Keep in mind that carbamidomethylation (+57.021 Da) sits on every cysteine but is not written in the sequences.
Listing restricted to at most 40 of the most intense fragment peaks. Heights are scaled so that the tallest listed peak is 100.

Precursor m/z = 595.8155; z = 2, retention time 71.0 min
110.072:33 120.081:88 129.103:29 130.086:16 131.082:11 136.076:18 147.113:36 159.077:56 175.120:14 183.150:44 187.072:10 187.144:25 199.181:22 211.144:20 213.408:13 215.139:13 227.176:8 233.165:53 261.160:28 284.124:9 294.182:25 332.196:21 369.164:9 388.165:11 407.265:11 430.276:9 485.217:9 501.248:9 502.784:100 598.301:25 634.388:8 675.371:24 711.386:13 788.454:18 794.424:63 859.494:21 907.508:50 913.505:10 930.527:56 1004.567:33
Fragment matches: 120.081: immonium F, 129.103: y1-H2O, 130.086: y1-NH3, 147.113: y1, 159.077: a2, 183.150: int(PL-CO), 187.072: b2, 199.181: int(IL-CO), 211.144: int(PL), 227.176: int(IL), 233.165: int(LF-CO), 261.160: int(LF), 284.124: b3, 294.182: y2, 388.165: int(LCN), 407.265: y3, 485.217: int(PLCN), 501.248: int(LCNI), 502.784: y8 2+, 598.301: int(PLCNI), 634.388: y5, 711.386: int(PLCNIL), 794.424: y6, 907.508: y7, 1004.567: y8
Top hit: DAPLCNILFK, probability 99%
Theoretical neutral mass: 1189.6165 Da
Mass error: -0.1 ppm
Bond coverage: 7 of 9
Source protein: long-chain-fatty-acid--CoA ligase (acsl4a, Q6PFP1)
Location: 412-421
Organism: Danio rerio
Order taken from the database: D1-A2, N6-I7

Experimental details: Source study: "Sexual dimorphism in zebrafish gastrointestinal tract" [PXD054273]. The sample originates from Danio rerio. GI tract homogenized in 1% SDS with sonication; proteins run ~2 cm into 12% SDS-PAGE, in-gel reduction, alkylation and trypsin digestion; peptides extracted with formic acid/acetonitrile; label-free LC-MS/MS on Q Exactive HF. Sample conditions: material: gastrointestinal tract. Digest: trypsin. MS/MS on Q Exactive HF, fragmentation by HCD.